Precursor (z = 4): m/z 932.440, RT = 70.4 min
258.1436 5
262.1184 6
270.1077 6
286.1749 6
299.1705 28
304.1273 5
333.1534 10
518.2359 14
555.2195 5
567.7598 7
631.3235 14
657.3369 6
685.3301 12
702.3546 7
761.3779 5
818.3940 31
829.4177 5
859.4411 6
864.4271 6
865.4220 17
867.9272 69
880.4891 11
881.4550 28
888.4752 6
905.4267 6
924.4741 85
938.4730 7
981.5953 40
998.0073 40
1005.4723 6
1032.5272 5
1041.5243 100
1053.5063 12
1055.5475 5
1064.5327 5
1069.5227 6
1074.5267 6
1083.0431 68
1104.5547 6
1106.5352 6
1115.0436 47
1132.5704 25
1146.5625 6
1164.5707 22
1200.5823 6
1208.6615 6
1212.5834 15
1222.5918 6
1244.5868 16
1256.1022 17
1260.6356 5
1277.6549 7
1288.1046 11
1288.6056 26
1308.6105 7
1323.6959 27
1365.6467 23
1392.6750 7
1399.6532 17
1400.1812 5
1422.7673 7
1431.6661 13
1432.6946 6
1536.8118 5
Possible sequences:
  INAFNAAYGTESC[Carbamidomethyl]VM[Oxidation]SFIVNRPSNE[Carbamidomethyl]PGFYLER | 65%
Neutral mass: 3725.731 Da
Peak annotations:
FN internal 262.1184
b3 299.1705
NAF internal 333.1534
b6 631.3235
b7-NH3 685.3301
b7 702.3546
y12^2+ 761.3779
y13^2+ 818.3940
y7-NH3 864.4271
b8 865.4220
y14^2+ 867.9272
y7 881.4550
b9-NH3 905.4267
y15^2+ 924.4741
y16^2+ 998.0073
b10-H2O 1005.4723
y17-H2O^2+ 1032.5272
y17^2+ 1041.5243
y18-CH4SO^2+ 1083.0431
y18-NH3^2+ 1106.5352
y18^2+ 1115.0436
y19-CH4SO^2+ 1132.5704
y19^2+ 1164.5707
y20^2+ 1244.5868
y21-CH4SO^2+ 1256.1022
y21^2+ 1288.1046
y21^2+ isotope 1288.6056
y11 1365.6467
y24^2+ 1431.6661

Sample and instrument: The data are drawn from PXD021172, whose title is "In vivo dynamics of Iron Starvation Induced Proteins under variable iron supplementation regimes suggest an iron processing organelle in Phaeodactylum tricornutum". The analysed material came from Phaeodactylum tricornutum. Conditions of this sample: material: cells. The peptides result from digestion with trypsin. Instrument of acquisition: Q Exactive Plus.